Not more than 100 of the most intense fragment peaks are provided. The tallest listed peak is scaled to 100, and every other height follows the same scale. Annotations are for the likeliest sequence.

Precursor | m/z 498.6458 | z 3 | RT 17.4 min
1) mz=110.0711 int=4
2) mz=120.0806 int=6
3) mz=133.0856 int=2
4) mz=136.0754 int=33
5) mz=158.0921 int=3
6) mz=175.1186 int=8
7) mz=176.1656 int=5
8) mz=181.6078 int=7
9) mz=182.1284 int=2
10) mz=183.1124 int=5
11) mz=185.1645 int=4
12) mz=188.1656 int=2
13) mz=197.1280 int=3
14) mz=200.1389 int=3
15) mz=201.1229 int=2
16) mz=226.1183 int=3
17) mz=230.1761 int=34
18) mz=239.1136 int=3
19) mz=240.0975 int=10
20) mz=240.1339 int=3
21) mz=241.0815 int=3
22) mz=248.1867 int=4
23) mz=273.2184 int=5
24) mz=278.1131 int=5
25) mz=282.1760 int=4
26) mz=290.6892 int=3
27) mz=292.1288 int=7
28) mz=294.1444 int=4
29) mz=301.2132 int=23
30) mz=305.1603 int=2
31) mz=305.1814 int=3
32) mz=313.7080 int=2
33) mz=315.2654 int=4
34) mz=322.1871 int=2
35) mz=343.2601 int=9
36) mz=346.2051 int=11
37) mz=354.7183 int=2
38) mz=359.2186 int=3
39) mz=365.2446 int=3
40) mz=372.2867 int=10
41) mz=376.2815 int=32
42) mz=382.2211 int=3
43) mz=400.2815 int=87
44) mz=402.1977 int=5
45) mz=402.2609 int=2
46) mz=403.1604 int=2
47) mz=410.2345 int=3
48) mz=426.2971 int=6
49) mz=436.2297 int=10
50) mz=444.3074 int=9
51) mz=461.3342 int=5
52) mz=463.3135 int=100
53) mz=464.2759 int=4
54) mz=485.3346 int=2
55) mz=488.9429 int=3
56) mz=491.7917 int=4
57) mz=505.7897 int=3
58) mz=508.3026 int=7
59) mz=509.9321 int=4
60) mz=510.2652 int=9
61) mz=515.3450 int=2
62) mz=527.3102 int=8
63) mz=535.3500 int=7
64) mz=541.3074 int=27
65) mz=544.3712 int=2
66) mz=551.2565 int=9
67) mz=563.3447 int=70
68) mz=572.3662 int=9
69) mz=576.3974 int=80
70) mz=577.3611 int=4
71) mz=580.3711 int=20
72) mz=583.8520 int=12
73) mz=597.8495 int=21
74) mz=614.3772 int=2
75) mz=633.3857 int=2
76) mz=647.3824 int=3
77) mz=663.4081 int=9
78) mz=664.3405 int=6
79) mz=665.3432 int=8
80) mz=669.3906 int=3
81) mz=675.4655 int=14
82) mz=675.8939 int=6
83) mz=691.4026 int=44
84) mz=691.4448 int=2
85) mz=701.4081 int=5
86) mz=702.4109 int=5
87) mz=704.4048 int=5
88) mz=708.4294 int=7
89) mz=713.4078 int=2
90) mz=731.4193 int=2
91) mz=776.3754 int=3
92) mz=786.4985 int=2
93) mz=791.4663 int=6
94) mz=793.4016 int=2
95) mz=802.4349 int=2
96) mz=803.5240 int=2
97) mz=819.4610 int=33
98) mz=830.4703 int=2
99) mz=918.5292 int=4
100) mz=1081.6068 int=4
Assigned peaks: 376.2815 is y1+ +K(tmt), 463.3135 is y2+ +S, 576.3974 is y3+ +I, 675.4655 is y4+ +V, 803.5240 is y5+ +Q, 402.2609 is y5++, 301.2132 is b1+ +(tmt)-A, 400.2815 is b2+ +V, 563.3447 is b3+ +Y, 691.4026 is b4+ +Q, 819.4610 is b5+ +Q, 918.5292 is b6+ +V, 786.4985 is y5-NH3+, 802.4349 is b5-NH3+, 273.2184 is a1+, 372.2867 is a2+, 535.3500 is a3+, 663.4081 is a4+, 791.4663 is a5+, 136.0754 is imm Y
Matches:
1) (tmt)-AVYQQVISK(tmt) (confidence 99%)
PTMs: a TMT 6/10/11-plex tag on the N-terminus and a TMT 6/10/11-plex tag on K9
Chemical formula: C63[13C]8H118N14[15N]2O18
Mass error: +9.1 ppm
Matched intensity: 56%
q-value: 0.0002
Protein match: Cell division coordinator CpoB (cpoB, P45955)
Organism: Escherichia coli
Measured neutral mass: 1492.916 Da
Residues whose order the peaks leave open: none

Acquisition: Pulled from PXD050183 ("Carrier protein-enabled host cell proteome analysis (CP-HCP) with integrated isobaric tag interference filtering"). The sample was sourced from Escherichia coli. Experimental condition: strain: DH5-alpha; material: cell lysate digest; medium: LB broth. Proteins were proteolysed with trypsin. The spectra come from Orbitrap Fusion, and fragmentation was by HCD.